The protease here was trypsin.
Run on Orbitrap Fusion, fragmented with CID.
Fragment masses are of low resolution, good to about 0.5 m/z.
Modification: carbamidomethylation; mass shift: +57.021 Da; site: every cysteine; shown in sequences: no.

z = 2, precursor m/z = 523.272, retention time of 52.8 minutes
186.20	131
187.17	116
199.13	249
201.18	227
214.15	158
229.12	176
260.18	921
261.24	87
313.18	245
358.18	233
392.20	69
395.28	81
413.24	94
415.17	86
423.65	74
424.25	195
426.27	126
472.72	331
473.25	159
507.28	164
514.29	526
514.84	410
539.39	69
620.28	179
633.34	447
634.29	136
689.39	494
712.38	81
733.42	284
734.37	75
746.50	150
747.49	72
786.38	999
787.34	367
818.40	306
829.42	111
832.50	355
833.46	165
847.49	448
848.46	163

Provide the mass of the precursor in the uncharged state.
1044.529 Da, which is the difference m/z − 1.00728 multiplied by 2.

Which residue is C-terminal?
K, that is, lysine.

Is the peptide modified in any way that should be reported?
No modifications to list.

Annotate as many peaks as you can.
- y(2)+, 260.18
- y(5)+, 633.34
- y(6)+, 746.50
- y(7)+, 847.49
- y(7)++, 424.25
- y(8)++, 472.72
- b(2)+, 199.13
- b(4)+, 413.24
- b(7)+, 786.38
- y(3)-NH3+, 358.18
- y(7)-H2O+, 829.42
- b(4)-H2O+, 395.28
- prec-H2O++, 514.29
- y(5)+ isotope, 634.29
- y(6)+ isotope, 747.49
- b(7)+ isotope, 787.34
- y(7)+ isotope, 848.46

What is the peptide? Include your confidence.
- TPTIEEDLK: 99%